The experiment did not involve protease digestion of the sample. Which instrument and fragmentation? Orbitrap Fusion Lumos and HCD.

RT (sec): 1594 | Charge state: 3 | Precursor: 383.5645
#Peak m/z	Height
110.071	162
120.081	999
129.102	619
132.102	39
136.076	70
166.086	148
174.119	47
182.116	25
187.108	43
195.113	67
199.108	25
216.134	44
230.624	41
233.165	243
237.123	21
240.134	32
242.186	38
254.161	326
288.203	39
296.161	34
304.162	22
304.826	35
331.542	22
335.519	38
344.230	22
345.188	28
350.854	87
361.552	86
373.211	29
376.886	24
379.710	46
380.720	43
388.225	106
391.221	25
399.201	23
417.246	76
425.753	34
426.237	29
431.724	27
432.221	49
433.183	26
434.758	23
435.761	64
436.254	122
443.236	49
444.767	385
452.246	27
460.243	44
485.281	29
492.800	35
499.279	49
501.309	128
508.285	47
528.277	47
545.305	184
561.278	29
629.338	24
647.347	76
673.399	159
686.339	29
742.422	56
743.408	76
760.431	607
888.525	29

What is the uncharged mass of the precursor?
Multiplying (m/z − 1.00728) by 3 gives a neutral mass of 1147.672 Da.

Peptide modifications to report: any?
No, there is none to report.

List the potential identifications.
FIKSKQERL (0.99)

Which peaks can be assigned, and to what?
132.10 y1; 288.20 y2; 417.25 y3; 545.31 y4; 673.40 y5; 760.43 y6; 380.72 y6++; 888.53 y7; 444.77 y7++; 501.31 y8++; 528.28 y4-NH3; 742.42 y6-H2O; 743.41 y6-NH3; 435.76 y7-H2O++; 436.25 y7-NH3++; 492.80 y8-NH3++; 233.17 a2; 216.13 KS internal; 242.19 IK internal; 344.23 KSK internal; 120.08 imm. F

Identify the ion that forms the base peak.
The peak at m/z 120.081 is assigned to imm. F, which represents the immonium ion of phenylalanine.

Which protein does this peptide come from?
ATP-binding cassette sub-family F member 3 (ABCF3, Q9NUQ8), residues 412 to 420.